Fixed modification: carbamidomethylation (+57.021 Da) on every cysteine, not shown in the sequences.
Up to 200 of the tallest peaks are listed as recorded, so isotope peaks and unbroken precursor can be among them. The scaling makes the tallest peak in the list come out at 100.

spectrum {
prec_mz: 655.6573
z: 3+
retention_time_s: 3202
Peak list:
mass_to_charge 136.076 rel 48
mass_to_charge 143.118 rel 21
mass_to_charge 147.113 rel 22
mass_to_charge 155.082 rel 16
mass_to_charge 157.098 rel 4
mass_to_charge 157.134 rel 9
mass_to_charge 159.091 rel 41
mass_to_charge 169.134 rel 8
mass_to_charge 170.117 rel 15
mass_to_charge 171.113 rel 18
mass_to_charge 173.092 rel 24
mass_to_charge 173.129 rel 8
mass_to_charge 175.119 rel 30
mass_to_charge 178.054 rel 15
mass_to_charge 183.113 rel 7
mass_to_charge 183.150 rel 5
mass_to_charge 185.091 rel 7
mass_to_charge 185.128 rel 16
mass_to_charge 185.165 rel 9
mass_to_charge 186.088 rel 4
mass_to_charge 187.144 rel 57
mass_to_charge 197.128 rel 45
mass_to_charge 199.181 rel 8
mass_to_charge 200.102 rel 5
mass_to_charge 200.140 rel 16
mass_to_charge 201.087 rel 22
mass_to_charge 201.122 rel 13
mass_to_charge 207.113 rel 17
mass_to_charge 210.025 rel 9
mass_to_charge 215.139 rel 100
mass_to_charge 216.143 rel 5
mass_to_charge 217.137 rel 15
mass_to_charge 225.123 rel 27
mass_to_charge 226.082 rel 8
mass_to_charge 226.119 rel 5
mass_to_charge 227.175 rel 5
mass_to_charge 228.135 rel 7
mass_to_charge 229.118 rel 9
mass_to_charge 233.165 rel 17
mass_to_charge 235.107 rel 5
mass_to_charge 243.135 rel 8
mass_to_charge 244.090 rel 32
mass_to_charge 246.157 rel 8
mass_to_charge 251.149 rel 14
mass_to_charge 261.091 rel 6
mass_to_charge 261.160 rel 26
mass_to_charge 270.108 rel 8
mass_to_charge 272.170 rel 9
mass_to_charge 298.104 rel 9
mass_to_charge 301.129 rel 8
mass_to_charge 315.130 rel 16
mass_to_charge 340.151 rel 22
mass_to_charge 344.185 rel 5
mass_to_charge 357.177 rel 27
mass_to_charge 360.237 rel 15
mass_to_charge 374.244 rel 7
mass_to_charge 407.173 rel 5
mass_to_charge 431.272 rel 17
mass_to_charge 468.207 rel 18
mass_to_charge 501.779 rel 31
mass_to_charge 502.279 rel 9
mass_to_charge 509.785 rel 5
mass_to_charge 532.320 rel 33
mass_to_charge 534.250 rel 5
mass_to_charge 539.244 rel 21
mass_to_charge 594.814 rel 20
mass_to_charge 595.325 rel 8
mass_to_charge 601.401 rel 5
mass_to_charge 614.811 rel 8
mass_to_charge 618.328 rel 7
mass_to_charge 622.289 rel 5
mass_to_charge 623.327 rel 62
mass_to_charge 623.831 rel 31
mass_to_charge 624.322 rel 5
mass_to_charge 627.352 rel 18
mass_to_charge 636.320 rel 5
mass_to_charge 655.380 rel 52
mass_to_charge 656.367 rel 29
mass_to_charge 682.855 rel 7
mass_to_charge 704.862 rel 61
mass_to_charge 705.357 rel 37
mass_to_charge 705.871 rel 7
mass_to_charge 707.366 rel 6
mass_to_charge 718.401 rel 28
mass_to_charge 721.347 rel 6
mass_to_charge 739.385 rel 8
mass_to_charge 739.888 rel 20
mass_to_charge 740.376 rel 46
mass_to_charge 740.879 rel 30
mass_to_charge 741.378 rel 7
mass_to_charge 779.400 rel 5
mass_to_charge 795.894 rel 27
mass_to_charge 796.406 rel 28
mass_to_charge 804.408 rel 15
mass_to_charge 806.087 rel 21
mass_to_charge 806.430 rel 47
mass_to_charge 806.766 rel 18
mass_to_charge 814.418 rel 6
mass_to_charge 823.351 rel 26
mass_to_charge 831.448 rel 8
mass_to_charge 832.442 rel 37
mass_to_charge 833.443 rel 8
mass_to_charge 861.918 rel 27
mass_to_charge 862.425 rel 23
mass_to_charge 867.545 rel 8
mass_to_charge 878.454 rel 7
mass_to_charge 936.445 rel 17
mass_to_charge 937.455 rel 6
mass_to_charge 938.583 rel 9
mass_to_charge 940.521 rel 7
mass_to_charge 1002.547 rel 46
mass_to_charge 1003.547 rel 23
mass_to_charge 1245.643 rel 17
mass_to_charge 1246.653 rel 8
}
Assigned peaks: 147.113 y1+ | 360.237 y3+ | 431.272 y4+ | 532.320 y5+ | 718.401 y6+ | 832.442 y7+ | 1002.547 y9+ | 501.779 y9++ | 594.814 y10++ | 1245.643 y11+ | 623.327 y11++ | 704.862 y12++ | 740.376 y13++ | 804.408 y14++ | 861.918 y15++ | 243.135 b2+ | 814.418 y7-H2O+ | 614.811 y11-NH3++ | 795.894 y14-NH3++ | 225.123 b2-H2O+ | 340.151 b3-H2O+ | 468.207 b4-H2O+ | 539.244 b5-H2O+ | 215.139 a2+ | 143.118 int GL-CO | 155.082 int TA-H2O | 171.113 int GL | 173.092 int TA | 200.102 int QA | 200.140 int LN-CO | 201.122 int LD-CO | 207.113 int AY-CO | 228.135 int LN | 229.118 int LD | 235.107 int AY | 301.129 int NW | 315.130 int DQA | 357.177 int LDQ | 407.173 int YGW | 136.076 Y immonium | 159.091 W immonium | 216.143 a2+ M+1 | 502.279 y9++ M+1 | 623.831 y11++ M+1 | 740.879 y13++ M+1 | 741.378 y13++ M+2 | 833.443 y7+ M+1 | 862.425 y15++ M+1 | 1003.547 y9+ M+1 | 1246.653 y11+ M+1
Best candidate: ELDQAYGWGLNWTAGRK (confidence 0.99)
Modifications: none; Theoretical neutral mass: 1963.9541 Da; Bonds covered: 13 of 16; Protein: Tellurium resistance protein terA (Partial) (terA, Q0RDE9); Position in protein: 210-226; Species: Frankia alni; Measured neutral mass: 1963.950 Da

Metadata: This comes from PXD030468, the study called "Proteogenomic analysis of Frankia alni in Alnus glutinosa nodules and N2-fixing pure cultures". Source organism: Frankia alni. Recorded for this sample: strain: ACN14a. Enzymatic digestion was performed using trypsin. Instrument | Q Exactive HF.